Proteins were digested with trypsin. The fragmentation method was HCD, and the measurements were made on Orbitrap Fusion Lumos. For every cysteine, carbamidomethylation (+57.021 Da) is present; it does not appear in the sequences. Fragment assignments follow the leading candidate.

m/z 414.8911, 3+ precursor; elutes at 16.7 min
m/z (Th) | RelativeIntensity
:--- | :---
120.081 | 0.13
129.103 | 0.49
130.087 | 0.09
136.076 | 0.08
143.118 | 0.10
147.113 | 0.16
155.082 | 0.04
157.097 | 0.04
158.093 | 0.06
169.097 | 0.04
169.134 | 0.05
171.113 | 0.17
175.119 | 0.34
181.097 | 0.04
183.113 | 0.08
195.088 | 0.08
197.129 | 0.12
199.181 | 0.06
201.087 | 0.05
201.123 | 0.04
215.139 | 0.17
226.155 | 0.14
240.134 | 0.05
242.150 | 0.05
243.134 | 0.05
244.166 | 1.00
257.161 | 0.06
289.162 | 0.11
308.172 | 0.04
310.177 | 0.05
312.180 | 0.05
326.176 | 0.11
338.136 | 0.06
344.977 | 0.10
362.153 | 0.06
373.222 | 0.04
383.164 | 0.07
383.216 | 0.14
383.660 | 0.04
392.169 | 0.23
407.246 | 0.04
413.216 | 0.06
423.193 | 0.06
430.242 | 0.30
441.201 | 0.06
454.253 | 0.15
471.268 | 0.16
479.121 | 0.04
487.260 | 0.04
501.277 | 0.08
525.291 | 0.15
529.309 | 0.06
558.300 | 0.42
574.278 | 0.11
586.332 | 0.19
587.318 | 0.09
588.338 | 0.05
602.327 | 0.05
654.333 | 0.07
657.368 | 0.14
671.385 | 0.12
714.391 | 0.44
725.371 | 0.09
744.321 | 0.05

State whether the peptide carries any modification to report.
None.

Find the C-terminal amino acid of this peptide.
That is arginine (R).

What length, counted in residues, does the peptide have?
A total of 11 residues.

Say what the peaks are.
y1+ +R 175.119; y2+ +H 312.180; y3+ +A 383.216; y4+ +A 454.253; y5+ +A 525.291; y6+ +E 654.333; y7+ +A 725.371; y1-NH3+ 158.093; F immonium 120.081

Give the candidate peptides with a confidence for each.
FKEIAEAAAHR 0.99

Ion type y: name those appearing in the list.
y1, y2, y3, y4, y5, y6 and y7.

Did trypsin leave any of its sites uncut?
1 left uncut: after K2.

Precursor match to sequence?
Against the calculated m/z of 414.8912, the error is -0.2 ppm.

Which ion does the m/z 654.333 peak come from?
That's y6+ at m/z 654.333, in other words the last 6 residues (EAAAHR), charge 1+.